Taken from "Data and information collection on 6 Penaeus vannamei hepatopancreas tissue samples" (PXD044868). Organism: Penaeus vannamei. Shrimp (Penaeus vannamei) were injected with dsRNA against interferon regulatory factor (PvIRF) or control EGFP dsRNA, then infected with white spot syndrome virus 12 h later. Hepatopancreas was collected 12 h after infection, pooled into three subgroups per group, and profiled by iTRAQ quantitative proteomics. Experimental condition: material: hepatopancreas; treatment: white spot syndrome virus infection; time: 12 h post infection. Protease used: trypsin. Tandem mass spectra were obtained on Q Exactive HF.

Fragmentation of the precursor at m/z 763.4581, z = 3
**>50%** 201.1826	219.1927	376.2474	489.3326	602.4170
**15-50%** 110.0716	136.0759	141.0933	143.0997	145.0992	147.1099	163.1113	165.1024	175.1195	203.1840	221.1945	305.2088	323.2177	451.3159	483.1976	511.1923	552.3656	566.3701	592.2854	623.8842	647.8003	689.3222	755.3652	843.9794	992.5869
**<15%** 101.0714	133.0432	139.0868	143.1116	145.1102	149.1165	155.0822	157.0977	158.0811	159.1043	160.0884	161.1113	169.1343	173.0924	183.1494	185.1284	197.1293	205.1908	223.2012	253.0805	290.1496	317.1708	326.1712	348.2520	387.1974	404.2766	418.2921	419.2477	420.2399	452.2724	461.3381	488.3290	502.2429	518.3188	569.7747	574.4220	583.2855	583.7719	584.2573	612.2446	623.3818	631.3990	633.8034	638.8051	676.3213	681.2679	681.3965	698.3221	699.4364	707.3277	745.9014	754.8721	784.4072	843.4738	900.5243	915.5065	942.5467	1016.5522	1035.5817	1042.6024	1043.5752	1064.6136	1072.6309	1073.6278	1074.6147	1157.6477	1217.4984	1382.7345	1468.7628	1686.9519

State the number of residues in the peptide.
Residue count: 12.

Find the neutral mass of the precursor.
2287.352 Da, calculated as (m/z − 1.00728) × 3.

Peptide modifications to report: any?
Yes; an iTRAQ 8-plex tag on the N-terminus, deamidation on N7, an iTRAQ 8-plex tag on K9 and an iTRAQ 8-plex tag on K12.

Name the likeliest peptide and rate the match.
1. [+304.2054]-AIIPVEN[+0.9840]DK[+304.2054]FTK[+304.2054] (near certain, 99%)

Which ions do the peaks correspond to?
- int(PVE), 326.1712
- a1+, 348.2520
- b1+, 376.2474
- y1+, 451.3159
- a2+, 461.3381
- b2+, 489.3326
- y2+, 552.3656
- y4++, 566.3701
- a3+, 574.4220
- b3+, 602.4170
- y5++, 623.8842
- y6++, 681.3965
- y3+, 699.4364
- y9++, 843.9794
- y10++, 900.5243
- b7+, 1042.6024
- y9+, 1686.9519